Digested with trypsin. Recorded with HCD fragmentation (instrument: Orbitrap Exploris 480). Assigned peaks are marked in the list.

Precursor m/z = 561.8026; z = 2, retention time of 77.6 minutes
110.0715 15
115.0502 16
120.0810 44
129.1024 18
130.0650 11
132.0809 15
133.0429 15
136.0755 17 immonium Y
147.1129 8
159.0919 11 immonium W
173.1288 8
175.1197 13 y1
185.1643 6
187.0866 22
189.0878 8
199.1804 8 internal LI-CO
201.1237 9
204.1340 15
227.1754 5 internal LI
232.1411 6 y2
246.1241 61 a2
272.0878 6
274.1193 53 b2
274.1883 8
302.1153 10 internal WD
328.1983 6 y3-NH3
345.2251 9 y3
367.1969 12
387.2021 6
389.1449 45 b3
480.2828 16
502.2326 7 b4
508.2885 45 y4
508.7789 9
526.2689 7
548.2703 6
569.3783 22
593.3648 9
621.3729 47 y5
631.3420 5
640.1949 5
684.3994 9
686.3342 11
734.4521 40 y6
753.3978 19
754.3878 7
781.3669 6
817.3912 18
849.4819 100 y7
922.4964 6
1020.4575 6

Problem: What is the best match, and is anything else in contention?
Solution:
1) SWDLIYLGR: 0.99

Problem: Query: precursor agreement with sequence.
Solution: Error in ppm: +3.3 (calculated m/z 561.8007).

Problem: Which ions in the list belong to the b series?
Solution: b2, b3 and b4.